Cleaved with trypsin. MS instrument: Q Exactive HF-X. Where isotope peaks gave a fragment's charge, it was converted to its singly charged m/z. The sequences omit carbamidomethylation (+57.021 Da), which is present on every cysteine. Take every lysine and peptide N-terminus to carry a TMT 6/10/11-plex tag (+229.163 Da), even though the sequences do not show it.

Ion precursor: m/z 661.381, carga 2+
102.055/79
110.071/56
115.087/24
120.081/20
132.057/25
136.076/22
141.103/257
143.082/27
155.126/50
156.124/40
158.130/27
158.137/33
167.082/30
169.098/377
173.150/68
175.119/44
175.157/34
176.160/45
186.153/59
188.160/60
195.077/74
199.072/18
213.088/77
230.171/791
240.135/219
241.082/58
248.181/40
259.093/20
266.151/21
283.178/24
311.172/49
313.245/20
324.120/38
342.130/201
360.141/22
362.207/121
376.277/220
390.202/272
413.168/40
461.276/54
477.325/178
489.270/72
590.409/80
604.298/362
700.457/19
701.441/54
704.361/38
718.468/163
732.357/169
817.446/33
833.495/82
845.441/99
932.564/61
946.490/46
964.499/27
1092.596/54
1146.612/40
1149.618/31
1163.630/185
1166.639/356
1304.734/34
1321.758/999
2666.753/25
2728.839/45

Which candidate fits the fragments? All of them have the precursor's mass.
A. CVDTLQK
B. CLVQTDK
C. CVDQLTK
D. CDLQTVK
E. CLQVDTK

Best fit: C
Matched b and y fragment ions: 8 for A, 4 for B, 12 for C, 4 for D and 6 for E.

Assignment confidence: almost certain
Peak identities:
- 230.171: tag ion
- 362.207: a1
- 376.277: y1
- 390.202: b1
- 461.276: a2
- 477.325: y2
- 489.270: b2
- 590.409: y3
- 604.298: b3
- 700.457: y4-H2O
- 701.441: y4-NH3
- 704.361: a4
- 718.468: y4
- 732.357: b4
- 817.446: a5
- 833.495: y5
- 845.441: b5
- 932.564: y6
- 946.490: b6
- 1321.758: prec